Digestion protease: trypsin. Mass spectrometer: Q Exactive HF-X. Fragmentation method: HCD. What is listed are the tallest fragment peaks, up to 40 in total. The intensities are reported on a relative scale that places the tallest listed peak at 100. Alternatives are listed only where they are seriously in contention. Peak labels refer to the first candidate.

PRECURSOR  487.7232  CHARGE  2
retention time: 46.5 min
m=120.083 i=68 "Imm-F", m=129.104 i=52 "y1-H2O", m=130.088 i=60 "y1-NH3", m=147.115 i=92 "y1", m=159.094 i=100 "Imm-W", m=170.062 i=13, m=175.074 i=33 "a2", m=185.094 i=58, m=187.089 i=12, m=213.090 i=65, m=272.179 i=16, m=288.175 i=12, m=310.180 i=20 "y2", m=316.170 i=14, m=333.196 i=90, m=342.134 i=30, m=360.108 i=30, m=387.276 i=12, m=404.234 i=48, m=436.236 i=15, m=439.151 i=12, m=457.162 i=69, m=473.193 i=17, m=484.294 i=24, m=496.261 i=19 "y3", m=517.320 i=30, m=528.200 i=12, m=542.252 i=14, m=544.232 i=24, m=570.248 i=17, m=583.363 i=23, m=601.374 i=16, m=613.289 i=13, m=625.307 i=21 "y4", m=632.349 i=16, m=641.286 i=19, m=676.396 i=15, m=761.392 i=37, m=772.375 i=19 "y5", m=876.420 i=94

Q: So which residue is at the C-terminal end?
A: K, lysine.

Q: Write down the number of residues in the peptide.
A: The peptide has 7 residues.

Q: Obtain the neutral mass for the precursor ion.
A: From (m/z − 1.00728) × 2 we get 973.432 Da.

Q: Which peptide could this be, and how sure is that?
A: DSFEWYK 0.99

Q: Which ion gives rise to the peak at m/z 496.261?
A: m/z 496.261 corresponds to y3, i.e. the last 3 residues (WYK), charge 1+.

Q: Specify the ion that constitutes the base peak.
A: What appears at m/z 159.094 is Imm-W, namely the immonium ion of tryptophan.

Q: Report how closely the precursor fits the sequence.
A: The mass error is +14.0 ppm, as the calculated m/z is 487.7164.